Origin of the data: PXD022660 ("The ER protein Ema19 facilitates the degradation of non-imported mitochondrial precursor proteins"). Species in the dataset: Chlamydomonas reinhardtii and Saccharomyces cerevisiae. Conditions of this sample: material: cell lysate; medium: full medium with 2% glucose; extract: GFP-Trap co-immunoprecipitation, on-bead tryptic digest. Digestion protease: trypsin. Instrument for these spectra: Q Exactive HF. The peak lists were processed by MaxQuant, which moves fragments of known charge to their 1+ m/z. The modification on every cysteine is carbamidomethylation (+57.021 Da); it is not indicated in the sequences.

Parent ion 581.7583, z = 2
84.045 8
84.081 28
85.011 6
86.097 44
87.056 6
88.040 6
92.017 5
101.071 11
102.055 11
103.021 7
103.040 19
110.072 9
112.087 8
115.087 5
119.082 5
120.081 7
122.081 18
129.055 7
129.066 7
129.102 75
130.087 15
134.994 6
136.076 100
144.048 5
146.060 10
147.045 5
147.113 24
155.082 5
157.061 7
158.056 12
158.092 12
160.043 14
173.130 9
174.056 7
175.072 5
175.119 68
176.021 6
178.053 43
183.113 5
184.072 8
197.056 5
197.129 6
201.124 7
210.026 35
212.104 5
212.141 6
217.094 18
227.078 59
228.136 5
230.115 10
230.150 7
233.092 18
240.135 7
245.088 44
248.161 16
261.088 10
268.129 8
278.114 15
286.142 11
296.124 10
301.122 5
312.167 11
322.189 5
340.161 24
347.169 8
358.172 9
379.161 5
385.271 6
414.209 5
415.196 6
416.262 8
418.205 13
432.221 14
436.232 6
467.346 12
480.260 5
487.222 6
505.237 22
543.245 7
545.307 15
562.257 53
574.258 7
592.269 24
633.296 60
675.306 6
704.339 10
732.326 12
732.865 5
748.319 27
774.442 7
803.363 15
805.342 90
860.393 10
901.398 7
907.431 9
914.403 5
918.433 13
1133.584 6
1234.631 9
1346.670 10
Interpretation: (+43.01)-GGSLGDAGGASDR (prob. 90%)
Modifications: carbamylation on the N-terminus
Molecular formula: C43H71N17O21
Calculated monoisotopic mass: 1161.5010 Da
Cleavages seen: 8 of 12
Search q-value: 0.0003
Protein's organism: Saccharomyces cerevisiae
Ion assignments:
805.34: y(9)
175.12: y(1)
633.30: y(7)
227.08: b(3)-H2O
562.26: y(6)
245.09: b(3)
86.10: imm L/I
748.32: y(8)
340.16: b(4)-H2O
505.24: y(5)
217.09: a(3)
918.43: y(10)
158.09: y(1)-NH3
158.06: b(2)
286.14: LGD internal
358.17: b(4)
112.09: imm R-NH3
901.40: y(10)-NH3
415.20: b(5)
487.22: y(5)-H2O
88.04: imm D